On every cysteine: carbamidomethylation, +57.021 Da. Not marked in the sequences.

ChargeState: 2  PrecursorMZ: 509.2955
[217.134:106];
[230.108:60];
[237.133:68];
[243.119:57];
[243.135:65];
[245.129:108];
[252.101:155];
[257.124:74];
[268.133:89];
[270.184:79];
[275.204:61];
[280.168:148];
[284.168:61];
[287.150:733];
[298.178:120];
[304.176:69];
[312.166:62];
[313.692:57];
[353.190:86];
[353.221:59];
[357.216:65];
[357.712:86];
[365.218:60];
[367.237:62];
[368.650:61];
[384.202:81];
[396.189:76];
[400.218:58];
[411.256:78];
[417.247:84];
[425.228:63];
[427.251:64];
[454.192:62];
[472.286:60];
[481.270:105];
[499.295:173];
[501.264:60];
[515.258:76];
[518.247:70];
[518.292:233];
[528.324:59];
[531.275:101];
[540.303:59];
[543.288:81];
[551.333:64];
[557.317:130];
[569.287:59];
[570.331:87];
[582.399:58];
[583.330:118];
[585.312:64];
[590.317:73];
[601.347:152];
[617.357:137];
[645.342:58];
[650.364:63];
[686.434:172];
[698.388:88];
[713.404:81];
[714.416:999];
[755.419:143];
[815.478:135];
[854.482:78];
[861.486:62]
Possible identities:
#1 FRPVTLER | high, 98%
Modified residues: none
Formula: C46H76N14O12
Precursor error: -0.3 ppm
Cleavages seen: 5 of 7
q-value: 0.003
Neutral mass: 1016.576 Da
Explained peaks: 243.135 internal LE; 287.150 b2-NH3; 298.178 internal PVT; 304.176 b2; 357.712 b6^2+; 384.202 b3-NH3; 400.218 y3-NH3; 417.247 y3; 427.251 y7-NH3^2+; 501.264 y4-NH3; 518.292 y4; 540.303 internal PVTLE; 583.330 b5-H2O; 601.347 b5; 617.357 y5; 686.434 a6; 714.416 b6

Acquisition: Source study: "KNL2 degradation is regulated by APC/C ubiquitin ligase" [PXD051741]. Organism of origin: Arabidopsis thaliana. Sample conditions: extract: IgG bead affinity purification, in-gel tryptic digest. Enzymatic digestion was performed using trypsin. For these measurements the instrument was maXis.